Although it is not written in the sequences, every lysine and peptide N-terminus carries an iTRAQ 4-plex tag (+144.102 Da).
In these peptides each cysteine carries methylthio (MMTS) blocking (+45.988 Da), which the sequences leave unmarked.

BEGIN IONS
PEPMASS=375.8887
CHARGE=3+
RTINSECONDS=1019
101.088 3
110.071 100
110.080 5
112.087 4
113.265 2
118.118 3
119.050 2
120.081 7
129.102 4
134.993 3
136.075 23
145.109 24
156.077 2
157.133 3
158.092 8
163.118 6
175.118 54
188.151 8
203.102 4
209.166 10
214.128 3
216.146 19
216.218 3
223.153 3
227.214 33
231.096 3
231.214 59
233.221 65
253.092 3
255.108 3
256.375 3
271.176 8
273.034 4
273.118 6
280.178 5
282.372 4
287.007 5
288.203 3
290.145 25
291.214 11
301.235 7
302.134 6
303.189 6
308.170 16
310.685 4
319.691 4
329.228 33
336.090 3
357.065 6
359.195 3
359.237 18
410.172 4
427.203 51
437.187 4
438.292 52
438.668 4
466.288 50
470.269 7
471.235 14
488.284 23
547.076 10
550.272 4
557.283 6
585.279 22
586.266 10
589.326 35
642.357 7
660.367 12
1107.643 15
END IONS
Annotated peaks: y1 = 175.12, y2 = 288.20, y3 = 359.24, y4 = 488.28, y5 = 589.33, y6 = 660.37, b1 = 216.15, b2 = 329.23, b3 = 466.29, b5++ = 319.69, y1-NH3 = 158.09, y2-NH3 = 271.18, y4-H2O = 470.27, y6-H2O = 642.36, b5-H2O++ = 310.69, a1 = 188.15, a2 = 301.24, a3 = 438.29, int(TE-CO) = 203.10, int(TE) = 231.10, int(ATE) = 302.13, imm(H) = 110.07, imm(R-NH3) = 112.09, cleaved tag = 145.11
Likeliest peptide: AIHATEALR 0.99
PTMs: only the fixed ones | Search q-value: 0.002

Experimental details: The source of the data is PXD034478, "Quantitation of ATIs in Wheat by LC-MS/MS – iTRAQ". Species in the dataset: Triticum aestivum and Triticum turgidum subsp. durum. Amylase/trypsin inhibitors (ATIs) were silenced in common wheat (Bobwhite, by RNAi) and durum wheat (Svevo, by CRISPR-Cas9 editing), and controls and silenced lines were compared by several LC-MS/MS quantitation approaches. In this iTRAQ dataset each durum or common wheat repetition combined the control cultivar (two channels) and one silenced line (two channels) in a 4-plex, fractionated into 12 high-pH fractions. Flour extracted with 50% 1-propanol/Tris/DTT (total extractable protein), acetone precipitation, trypsin digestion, iTRAQ 4-plex labelling, high-pH RP fractionation into 12 fractions, nanoLC on PepMap C18 with Q Exactive HF DDA. Sample details: material: wholemeal flour (grain); extract: total extractable protein (50% 1-propanol, Tris-HCl, DTT), tryptic peptides; itraq mix: control cultivar (114, 116) and ATI-silenced line (115, 117). For digestion, trypsin was used. Instrument used: Q Exactive HF.